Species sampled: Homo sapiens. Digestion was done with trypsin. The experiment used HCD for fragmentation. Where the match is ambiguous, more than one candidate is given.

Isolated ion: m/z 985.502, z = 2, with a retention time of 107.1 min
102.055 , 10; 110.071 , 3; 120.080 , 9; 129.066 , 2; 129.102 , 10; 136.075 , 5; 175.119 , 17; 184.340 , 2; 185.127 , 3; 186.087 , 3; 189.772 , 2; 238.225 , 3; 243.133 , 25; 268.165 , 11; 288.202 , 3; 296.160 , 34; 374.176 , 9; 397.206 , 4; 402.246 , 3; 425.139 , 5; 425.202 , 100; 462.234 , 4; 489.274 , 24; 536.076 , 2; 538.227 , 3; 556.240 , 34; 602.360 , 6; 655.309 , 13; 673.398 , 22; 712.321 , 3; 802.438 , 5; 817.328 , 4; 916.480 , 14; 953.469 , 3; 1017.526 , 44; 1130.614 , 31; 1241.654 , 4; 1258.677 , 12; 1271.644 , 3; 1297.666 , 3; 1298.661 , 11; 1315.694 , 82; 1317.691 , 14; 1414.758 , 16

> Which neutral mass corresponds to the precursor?
Applying (m/z − 1.00728) × 2 yields 1968.989 Da.

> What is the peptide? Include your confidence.
(-17.03)-QALEMVGQITNEALSNIR
Confidence in the match: 99%

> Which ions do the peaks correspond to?
  102.055 immonium E
  175.119 y1+
  185.127 internal-AL
  186.087 internal-GQ
  243.133 internal-LE
  268.165 a3+
  288.202 y2+
  296.160 b3+
  374.176 internal-LEM
  397.206 a4+
  402.246 y3+
  425.202 b4+
  489.274 y4+
  538.227 b5-H2O+
  556.240 b5+
  602.360 y5+
  655.309 b6+
  673.398 y6+
  802.438 y7+
  916.480 y8+
  953.469 b9+
  1017.526 y9+
  1130.614 y10+
  1241.654 y11-NH3+
  1258.677 y11+
  1297.666 y12-H2O+
  1298.661 y12-NH3+
  1315.694 y12+
  1414.758 y13+

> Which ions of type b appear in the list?
b3, b4, b5, b6 and b9.

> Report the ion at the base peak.
The ion at m/z 425.202 is b4+, corresponding to the first 4 residues (QALE), charge 1+.

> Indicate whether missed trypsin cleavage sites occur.
No missed sites.